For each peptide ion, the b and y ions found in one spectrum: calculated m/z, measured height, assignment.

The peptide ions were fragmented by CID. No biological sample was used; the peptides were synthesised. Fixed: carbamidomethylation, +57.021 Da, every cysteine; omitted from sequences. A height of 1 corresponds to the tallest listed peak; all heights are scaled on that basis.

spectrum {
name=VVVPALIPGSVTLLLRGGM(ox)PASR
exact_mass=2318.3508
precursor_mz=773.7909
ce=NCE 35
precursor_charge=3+
mz,abundance,label
262.151,0.001,y2
289.142,0.001,y5 2+
298.213,0.033,b3
333.188,0.001,y3
346.163,0.001,y7 2+
395.265,0.026,b4
424.214,0.001,y8 2+
430.241,0.001,y4
466.302,0.007,b5
537.298,0.002,y10 2+
577.276,0.002,y5
579.386,0.019,b6
593.840,0.009,y11 2+
634.298,0.004,y6
644.364,0.004,y12 2+
691.319,0.010,y7
692.471,0.033,b7
693.898,0.019,y13 2+
737.414,0.011,y14 2+
765.925,0.008,y15 2+
789.523,0.005,b8
814.451,0.186,y16 2+
815.027,0.142,b16 2+
843.537,0.003,b17 2+
846.545,0.005,b9
847.420,0.003,y8
870.993,0.093,y17 2+
872.048,0.014,b18 2+
927.535,0.071,y18 2+
933.577,0.003,b10
945.566,0.004,b19 2+
960.504,0.005,y9
963.054,0.032,y19 2+
994.092,0.006,b20 2+
1011.580,1.000,y20 2+
1029.611,0.007,b21 2+
1032.645,0.004,b11
1061.114,0.087,y21 2+
1073.588,0.002,y10
1110.648,0.009,y22 2+
1133.693,0.001,b12
1186.672,0.001,y11
1287.720,0.001,y12
1359.861,0.001,b14
1629.046,0.001,b16
}

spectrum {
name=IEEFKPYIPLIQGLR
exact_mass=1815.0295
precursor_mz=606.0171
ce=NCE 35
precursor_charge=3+
mz,abundance,label
173.116,0.001,y3 2+
175.119,0.004,y1
237.145,0.002,y4 2+
243.134,0.032,b2
288.203,0.005,y2
293.687,0.015,y5 2+
324.174,0.010,b5 2+
345.224,0.088,y3
350.229,0.001,y6 2+
372.177,0.011,b3
398.756,1.000,y7 2+
454.232,0.008,b7 2+
455.298,0.022,y8 2+
473.283,0.129,y4
510.774,0.058,b8 2+
519.245,0.051,b4
559.300,0.100,b9 2+
585.356,0.010,y10 2+
586.367,0.161,y5
615.842,0.059,b10 2+
647.340,0.016,b5
649.403,0.021,y11 2+
672.384,0.101,b11 2+
699.451,0.057,y6
722.937,0.031,y12 2+
736.413,0.066,b12 2+
744.393,0.006,b6
787.459,0.197,y13 2+
796.504,0.265,y7
851.980,0.030,y14 2+
907.456,0.036,b7
909.588,0.010,y8
1020.540,0.327,b8
1072.651,0.001,y9
1117.593,0.002,b9
1169.704,0.002,y10
1230.677,0.018,b10
1343.761,0.002,b11
1528.841,0.001,b13
}

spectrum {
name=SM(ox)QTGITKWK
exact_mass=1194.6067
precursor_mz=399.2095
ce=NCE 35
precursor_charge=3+
mz,abundance,label
147.113,0.058,y1
167.100,0.018,y2 2+
231.147,0.025,y3 2+
235.075,0.239,b2
281.671,0.167,y4 2+
333.192,0.130,y2
338.213,0.070,y5 2+
363.133,0.694,b3
366.724,0.206,y6 2+
417.248,0.388,y7 2+
432.218,0.020,b8 2+
461.287,0.089,y3
464.181,0.151,b4
481.277,1.000,y8 2+
521.202,0.198,b5
525.258,0.102,b9 2+
554.795,0.296,y9 2+
562.335,0.427,y4
634.286,0.060,b6
675.419,0.025,y5
732.440,0.045,y6
735.334,0.009,b7
833.488,0.017,y7
863.429,0.018,b8
961.547,0.001,y8
}

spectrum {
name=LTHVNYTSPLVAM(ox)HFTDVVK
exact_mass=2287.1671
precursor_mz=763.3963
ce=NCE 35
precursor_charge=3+
mz,abundance,label
226.137,0.019,b4 2+
246.181,0.048,y2
281.166,0.039,y5 2+
283.158,0.038,b5 2+
345.250,0.179,y3
352.198,0.344,b3
415.214,0.074,b7 2+
423.229,0.207,y7 2+
451.266,0.277,b4
460.277,0.074,y4
496.747,0.128,y8 2+
532.266,0.128,y9 2+
561.324,0.175,y5
565.309,0.172,b5
581.800,0.191,y10 2+
613.332,0.189,b11 2+
686.868,0.347,y12 2+
708.393,0.227,y6
722.369,0.345,b13 2+
728.373,0.477,b6
780.908,0.261,y14 2+
790.898,0.047,b14 2+
829.420,0.146,b7
845.452,0.303,y7
862.440,0.485,y15 2+
914.956,0.115,b16 2+
916.452,0.127,b8
919.461,1.000,y16 2+
968.995,0.425,y17 2+
972.470,0.530,b17 2+
992.487,0.335,y8
1022.004,0.166,b18 2+
1037.525,0.372,y18 2+
1063.524,0.293,y9
1071.538,0.661,b19 2+
1126.589,0.178,b10
1162.593,0.063,y10
1225.658,0.149,b11
1275.677,0.020,y11
1296.695,0.163,b12
1372.729,0.048,y12
1443.730,0.012,b13
1459.761,0.018,y13
}

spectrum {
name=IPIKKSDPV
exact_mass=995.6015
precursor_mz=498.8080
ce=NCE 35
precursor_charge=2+
mz,abundance,label
211.144,0.043,b2
215.139,0.373,y2
226.665,0.002,b4 2+
273.150,0.001,y5 2+
290.713,0.001,b5 2+
324.228,0.021,b3
330.166,0.010,y3
334.229,0.036,b6 2+
337.198,0.006,y6 2+
391.742,0.021,b7 2+
393.740,0.044,y7 2+
417.198,0.028,y4
440.269,0.503,b8 2+
442.266,1.000,y8 2+
452.323,0.012,b4
545.293,0.027,y5
580.418,0.016,b5
667.450,0.043,b6
673.388,0.066,y6
782.477,0.482,b7
786.472,0.087,y7
879.530,0.024,b8
883.525,0.051,y8
}

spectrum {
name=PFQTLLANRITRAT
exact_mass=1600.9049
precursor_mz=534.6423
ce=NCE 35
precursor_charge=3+
mz,abundance,label
174.106,0.001,y3 2+
191.103,0.003,y2
245.128,0.071,b2
281.171,0.001,y5 2+
347.204,0.001,y3
359.222,0.013,y6 2+
373.187,0.064,b3
416.243,0.065,y7 2+
448.251,0.012,y4
451.762,0.072,y8 2+
474.235,0.031,b4
508.304,0.141,y9 2+
521.296,0.023,b9 2+
561.336,0.012,y5
564.846,0.103,y10 2+
577.838,0.005,b10 2+
587.319,0.014,b5
615.370,0.232,y11 2+
628.362,0.010,b11 2+
679.399,1.000,y12 2+
700.403,0.030,b6
706.412,0.003,b12 2+
717.437,0.003,y6
752.933,0.400,y13 2+
771.440,0.009,b7
885.483,0.007,b8
1041.584,0.001,b9
}

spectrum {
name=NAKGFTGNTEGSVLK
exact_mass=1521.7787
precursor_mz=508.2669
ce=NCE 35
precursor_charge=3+
mz,abundance,label
147.113,0.033,y1
180.136,0.005,y3 2+
186.087,0.065,b2
186.106,0.065,b4 2+
252.163,0.018,y5 2+
260.197,0.084,y2
310.164,0.071,b6 2+
314.182,0.051,b3
316.684,0.047,y6 2+
338.674,0.066,b7 2+
359.265,0.056,y3
367.208,0.213,y7 2+
371.204,0.083,b4
395.696,0.324,b8 2+
424.230,0.255,y8 2+
446.220,0.898,b9 2+
446.297,0.898,y4
503.264,0.710,y10 2+
503.319,0.710,y5
518.272,0.108,b5
539.252,0.072,b11 2+
576.798,0.109,y11 2+
582.768,0.015,b12 2+
619.320,0.159,b6
632.302,1.000,b13 2+
632.361,1.000,y6
669.357,0.325,y13 2+
676.341,0.226,b7
688.844,0.380,b14 2+
704.875,0.078,y14 2+
733.409,0.296,y7
790.384,0.296,b8
847.452,0.066,y8
891.432,0.040,b9
904.473,0.024,y9
1005.521,0.002,y10
1020.474,0.007,b10
1077.496,0.002,b11
1263.596,0.004,b13
}

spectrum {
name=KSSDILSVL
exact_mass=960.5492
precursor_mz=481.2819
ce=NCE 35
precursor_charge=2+
mz,abundance,label
216.134,0.005,b2
231.170,0.152,y2
266.142,0.001,b5 2+
303.166,0.004,b3
318.202,0.150,y3
366.200,0.014,b7 2+
415.735,0.236,b8 2+
418.193,0.016,b4
431.286,0.158,y4
531.277,0.174,b5
544.370,0.012,y5
644.361,0.357,b6
659.397,0.004,y6
731.393,0.294,b7
746.429,0.003,y7
830.462,1.000,b8
833.461,0.006,y8
}

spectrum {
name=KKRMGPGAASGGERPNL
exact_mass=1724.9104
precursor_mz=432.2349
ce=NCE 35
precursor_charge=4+
mz,abundance,label
129.102,0.002,b2 2+
132.102,0.010,y1
201.125,0.001,b5 3+
207.153,0.001,b3 2+
246.145,0.001,y2
276.162,0.001,b8 3+
299.841,0.004,b9 3+
301.184,0.001,b5 2+
314.674,0.003,y5 2+
328.852,0.012,b10 3+
343.185,0.060,y6 2+
343.198,0.060,y3
347.859,0.023,b11 3+
366.866,0.071,b12 3+
371.696,0.035,y7 2+
378.221,0.001,b7 2+
409.880,0.086,b13 3+
413.298,0.004,b3
413.739,0.004,b8 2+
415.212,0.021,y8 2+
449.258,0.043,b9 2+
450.730,0.006,y9 2+
461.914,0.144,b14 3+
490.581,0.001,y15 3+
492.774,0.044,b10 2+
494.265,0.014,b15 3+
499.299,0.035,y4
514.760,0.002,y11 2+
521.285,0.064,b11 2+
532.279,1.000,b16 3+
533.279,0.568,y16 3+
544.339,0.001,b4
549.795,0.027,b12 2+
591.797,0.002,y13 2+
601.360,0.001,b5
614.317,0.003,b13 2+
628.341,0.019,y5
685.363,0.012,y6
692.367,0.001,b14 2+
698.413,0.001,b6
742.384,0.006,y7
829.416,0.001,y8
1041.562,0.001,b11
}